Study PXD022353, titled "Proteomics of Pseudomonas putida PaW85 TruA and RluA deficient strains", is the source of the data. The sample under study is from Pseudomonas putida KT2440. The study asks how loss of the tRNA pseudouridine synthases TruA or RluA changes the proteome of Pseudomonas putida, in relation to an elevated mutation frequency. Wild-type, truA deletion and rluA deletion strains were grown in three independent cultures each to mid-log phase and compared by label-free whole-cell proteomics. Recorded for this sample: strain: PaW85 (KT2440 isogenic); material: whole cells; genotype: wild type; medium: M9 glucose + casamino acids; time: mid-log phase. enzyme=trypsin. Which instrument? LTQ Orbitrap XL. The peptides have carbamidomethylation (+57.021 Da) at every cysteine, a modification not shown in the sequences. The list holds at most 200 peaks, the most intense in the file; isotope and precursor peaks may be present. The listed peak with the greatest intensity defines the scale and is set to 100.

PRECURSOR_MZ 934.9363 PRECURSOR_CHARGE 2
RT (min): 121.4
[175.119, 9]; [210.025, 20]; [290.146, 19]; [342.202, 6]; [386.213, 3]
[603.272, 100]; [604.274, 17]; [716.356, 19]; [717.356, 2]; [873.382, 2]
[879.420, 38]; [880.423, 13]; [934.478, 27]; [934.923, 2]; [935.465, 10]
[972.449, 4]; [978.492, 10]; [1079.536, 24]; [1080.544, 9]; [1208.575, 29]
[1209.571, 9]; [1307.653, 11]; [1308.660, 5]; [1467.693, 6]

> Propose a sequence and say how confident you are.
  VASGSCVETVYIPTDDR (99%)

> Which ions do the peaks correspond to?
175.119 y1, 290.146 y2, 603.272 y5, 604.274 y5 isotope, 716.356 y6, 717.356 y6 isotope, 873.382 b9-H2O, 879.420 y7, 880.423 y7 isotope, 972.449 b10-H2O, 978.492 y8, 1079.536 y9, 1080.544 y9 isotope, 1208.575 y10, 1209.571 y10 isotope, 1307.653 y11, 1308.660 y11 isotope

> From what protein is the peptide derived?
Dual-specificity RNA methyltransferase RlmN (rlmN, Q88PK0), residues 89 to 105.

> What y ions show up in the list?
y1, y2, y5, y6, y7, y8, y9, y10 and y11.

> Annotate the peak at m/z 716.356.
That's y6 at m/z 716.356, in other words the last 6 residues (IPTDDR), charge 1+.

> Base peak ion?
For m/z 603.272, the assignment is y5: the last 5 residues (PTDDR), charge 1+.